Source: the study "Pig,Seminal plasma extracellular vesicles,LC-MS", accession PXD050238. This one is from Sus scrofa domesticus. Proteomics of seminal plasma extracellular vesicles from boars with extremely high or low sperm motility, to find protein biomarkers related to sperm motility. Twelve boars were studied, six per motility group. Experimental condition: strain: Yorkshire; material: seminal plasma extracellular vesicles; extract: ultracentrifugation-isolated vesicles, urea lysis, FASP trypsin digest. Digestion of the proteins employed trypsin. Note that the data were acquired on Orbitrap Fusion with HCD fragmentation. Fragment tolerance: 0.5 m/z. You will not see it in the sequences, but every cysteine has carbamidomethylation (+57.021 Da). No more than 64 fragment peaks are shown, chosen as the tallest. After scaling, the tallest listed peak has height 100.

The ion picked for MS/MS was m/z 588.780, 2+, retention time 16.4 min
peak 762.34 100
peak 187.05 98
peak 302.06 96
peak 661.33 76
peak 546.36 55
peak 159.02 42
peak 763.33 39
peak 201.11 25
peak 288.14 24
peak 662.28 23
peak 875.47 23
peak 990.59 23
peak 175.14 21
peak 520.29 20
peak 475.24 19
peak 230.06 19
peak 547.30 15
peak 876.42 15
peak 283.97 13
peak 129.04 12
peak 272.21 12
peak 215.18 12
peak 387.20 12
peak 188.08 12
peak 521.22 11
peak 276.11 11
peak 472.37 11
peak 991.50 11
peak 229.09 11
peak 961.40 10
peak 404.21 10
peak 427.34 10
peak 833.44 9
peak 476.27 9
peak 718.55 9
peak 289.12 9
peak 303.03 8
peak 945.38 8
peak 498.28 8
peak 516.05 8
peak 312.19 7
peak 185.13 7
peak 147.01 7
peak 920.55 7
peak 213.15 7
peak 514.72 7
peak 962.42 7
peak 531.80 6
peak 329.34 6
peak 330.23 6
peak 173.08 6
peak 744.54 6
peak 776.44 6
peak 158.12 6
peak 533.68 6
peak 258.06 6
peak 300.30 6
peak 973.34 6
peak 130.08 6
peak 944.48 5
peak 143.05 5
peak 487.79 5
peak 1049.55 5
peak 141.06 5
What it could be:
- DADLTN[Deamidated]AAQTR - 0.95
Modified residues: deamidation on N6
Formula: C46H77N15O21
Calculated mass: 1175.5418 Da
Bonds covered: 9 of 10
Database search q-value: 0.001
Precursor neutral mass: 1175.545 Da
Residues the ladder does not order: D1-A2
Peak identities: 762.34 -> y7, 187.05 -> b2, 302.06 -> b3, 661.33 -> y6, 546.36 -> y5, 159.02 -> a2, 763.33 -> y7 iso1, 662.28 -> y6 iso1, 875.47 -> y8, 990.59 -> y9, 175.14 -> y1, 475.24 -> y4, 547.30 -> y5 iso1, 876.42 -> y8 iso1, 387.20 -> a4 or y3-NH3, 276.11 -> y2, 991.50 -> y9 iso1, 404.21 -> y3, 498.28 -> b5-H2O, 158.12 -> y1-NH3, 258.06 -> y2-H2O